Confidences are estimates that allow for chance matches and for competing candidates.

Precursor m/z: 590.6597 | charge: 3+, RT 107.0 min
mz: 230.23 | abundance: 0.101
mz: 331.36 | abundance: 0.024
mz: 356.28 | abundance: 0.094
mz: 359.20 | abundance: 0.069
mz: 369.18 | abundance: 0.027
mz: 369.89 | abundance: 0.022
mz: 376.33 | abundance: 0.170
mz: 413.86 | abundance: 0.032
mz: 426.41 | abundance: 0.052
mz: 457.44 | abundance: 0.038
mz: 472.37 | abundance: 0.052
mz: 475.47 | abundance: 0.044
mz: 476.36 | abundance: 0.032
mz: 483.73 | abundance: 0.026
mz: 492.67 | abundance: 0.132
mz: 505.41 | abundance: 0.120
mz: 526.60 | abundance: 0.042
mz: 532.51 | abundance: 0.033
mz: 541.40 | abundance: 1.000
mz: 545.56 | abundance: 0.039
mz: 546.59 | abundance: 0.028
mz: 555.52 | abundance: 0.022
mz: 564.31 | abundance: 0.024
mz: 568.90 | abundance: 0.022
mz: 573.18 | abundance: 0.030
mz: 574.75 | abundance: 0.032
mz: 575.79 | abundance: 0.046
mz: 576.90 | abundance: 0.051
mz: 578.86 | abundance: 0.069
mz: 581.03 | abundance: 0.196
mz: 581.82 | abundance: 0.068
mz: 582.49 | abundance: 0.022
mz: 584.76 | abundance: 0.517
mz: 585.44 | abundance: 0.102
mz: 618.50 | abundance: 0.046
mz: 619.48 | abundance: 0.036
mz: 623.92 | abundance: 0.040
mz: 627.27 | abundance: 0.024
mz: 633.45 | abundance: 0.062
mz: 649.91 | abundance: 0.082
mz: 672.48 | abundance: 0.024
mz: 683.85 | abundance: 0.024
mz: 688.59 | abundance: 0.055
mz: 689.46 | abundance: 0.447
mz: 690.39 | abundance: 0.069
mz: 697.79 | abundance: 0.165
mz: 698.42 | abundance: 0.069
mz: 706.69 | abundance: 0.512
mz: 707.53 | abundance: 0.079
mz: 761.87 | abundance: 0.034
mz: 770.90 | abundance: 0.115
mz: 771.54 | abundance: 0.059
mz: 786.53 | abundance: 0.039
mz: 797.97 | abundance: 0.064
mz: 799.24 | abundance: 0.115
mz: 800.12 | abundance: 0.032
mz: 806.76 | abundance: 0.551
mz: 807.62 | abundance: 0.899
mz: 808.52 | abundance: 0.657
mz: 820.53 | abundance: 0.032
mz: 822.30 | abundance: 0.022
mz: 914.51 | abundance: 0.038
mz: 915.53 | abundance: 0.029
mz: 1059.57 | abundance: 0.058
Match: [TMT6plex]-ELISNASDALEK[TMT6plex] and a sodium ion in place of a proton (+21.982 Da), position not fixed by the fragments
Confidence in the match: probable
Lower-ranked matches: none close
Protein: Heat shock protein 75 kDa, mitochondrial (TRAP1, Q12931)
Location: 115-126
Peak annotations: 331.36 (a1); 376.33 (y1); 457.44 (y6++); 472.37 (b2); 492.67 (y7++); 505.41 (y2); 541.40 (b8++); 576.90 (b9++); 584.76 (precursor-H2O+++); 585.44 (b3); 618.50 (y3); 633.45 (b10++); 649.91 (y10++); 689.46 (y4); 690.39 (y4 iso1); 706.69 (y11++); 786.53 (b5)

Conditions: Sample source (organism): Homo sapiens. Digestion of the proteins employed trypsin. These are CID spectra acquired on Orbitrap Fusion Lumos. Fragments were measured at unit resolution, so match them within 0.5 m/z.